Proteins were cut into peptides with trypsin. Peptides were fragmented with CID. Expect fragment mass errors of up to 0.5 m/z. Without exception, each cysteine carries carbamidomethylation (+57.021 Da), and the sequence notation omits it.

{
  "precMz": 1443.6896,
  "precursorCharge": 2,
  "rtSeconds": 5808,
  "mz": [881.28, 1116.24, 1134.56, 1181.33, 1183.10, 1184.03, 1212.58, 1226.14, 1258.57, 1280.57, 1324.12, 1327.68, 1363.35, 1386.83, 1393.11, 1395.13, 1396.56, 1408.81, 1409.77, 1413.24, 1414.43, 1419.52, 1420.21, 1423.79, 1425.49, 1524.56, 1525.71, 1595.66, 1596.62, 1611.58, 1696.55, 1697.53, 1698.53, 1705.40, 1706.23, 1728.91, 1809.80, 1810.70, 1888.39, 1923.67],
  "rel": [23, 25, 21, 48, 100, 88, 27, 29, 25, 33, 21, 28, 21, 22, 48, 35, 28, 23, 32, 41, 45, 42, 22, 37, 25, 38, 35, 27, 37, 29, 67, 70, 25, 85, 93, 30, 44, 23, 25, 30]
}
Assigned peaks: y8 (881.28); y10 (1181.33); y11 (1280.57); y12 (1409.77); y13 (1524.56); y14 (1595.66); y15 (1696.55); y16 (1809.80); y13 isotope (1525.71); y15 isotope (1697.53); y16 isotope (1810.70)
Assignment: SDEENLFEIITADEVHYYLQAATSK
Reliability: 0.90
Close rivals: none in contention
Calculated monoisotopic mass: 2885.3607 Da; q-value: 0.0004; Precursor neutral mass: 2885.365 Da; Residues the ladder does not order: S1-I9, H16-Y17, Y18-K25